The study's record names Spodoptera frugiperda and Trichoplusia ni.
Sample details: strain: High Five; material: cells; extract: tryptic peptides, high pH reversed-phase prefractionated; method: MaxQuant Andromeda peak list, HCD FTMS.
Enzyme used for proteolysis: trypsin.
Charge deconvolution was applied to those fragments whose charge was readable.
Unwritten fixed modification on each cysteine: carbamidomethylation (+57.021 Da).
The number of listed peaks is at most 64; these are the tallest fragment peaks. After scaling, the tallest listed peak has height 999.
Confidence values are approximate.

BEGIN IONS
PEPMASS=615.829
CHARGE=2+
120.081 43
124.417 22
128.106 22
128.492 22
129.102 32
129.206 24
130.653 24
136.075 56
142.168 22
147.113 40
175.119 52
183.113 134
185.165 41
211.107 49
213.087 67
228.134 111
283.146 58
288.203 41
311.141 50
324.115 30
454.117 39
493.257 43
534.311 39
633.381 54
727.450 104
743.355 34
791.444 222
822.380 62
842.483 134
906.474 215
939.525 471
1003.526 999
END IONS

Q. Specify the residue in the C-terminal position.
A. Arginine (R).

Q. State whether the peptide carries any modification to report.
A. Yes. Modification entry: oxidation on M8.

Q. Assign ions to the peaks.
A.
175.119 y1 +R
288.203 y2 +I
534.311 y4 +M(+15.99)V
633.381 y5 +V
791.444 y7 +GT
906.474 y8 +D
1003.526 y9 +P
228.134 b2 +LN
727.450 y7-CH4SO
939.525 y9-CH4SO
493.257 y9-H2O^2
211.107 b2-NH3
213.087 int PD

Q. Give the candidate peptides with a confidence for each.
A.
1. LNPDGTVM(+15.99)VIR: very strong